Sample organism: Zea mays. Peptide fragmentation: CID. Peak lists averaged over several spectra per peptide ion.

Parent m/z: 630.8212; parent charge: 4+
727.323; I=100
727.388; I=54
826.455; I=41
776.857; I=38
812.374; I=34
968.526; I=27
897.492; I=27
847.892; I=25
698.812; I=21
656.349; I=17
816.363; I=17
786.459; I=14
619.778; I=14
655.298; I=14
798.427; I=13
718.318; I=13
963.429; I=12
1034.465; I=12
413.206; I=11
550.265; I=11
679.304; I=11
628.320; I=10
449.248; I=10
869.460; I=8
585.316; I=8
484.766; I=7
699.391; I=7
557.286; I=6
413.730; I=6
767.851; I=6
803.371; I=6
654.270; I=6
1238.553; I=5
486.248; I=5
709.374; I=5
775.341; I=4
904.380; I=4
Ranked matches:
#1 VKEEVAAVAAVGSAGFAFHEHHEK - 0.99
PTMs: none
Formula: C113H170N32O34
Calculated monoisotopic mass: 2519.2557 Da
Bond coverage: 17 of 23
Stretches of unproven order: V1-E4, G15-F16, H22-K24
Identified fragments: [(413.206, "y3"), (413.730, "b8++"), (449.248, "b9++"), (484.766, "b10++"), (486.248, "b4"), (550.265, "y4"), (585.316, "b5"), (619.778, "y10++"), (655.298, "y11++"), (656.349, "b6"), (679.304, "y5"), (698.812, "y12++"), (699.391, "a7"), (709.374, "b7-H2O"), (718.318, "y13-H2O++"), (727.323, "y13++"), (727.388, "b7"), (767.851, "y14-H2O++"), (776.857, "y14++"), (803.371, "y15-H2O++"), (812.374, "y15++"), (816.363, "y6"), (826.455, "b8"), (847.892, "y16++"), (897.492, "b9"), (963.429, "y7"), (968.526, "b10"), (1034.465, "y8"), (1238.553, "y10")]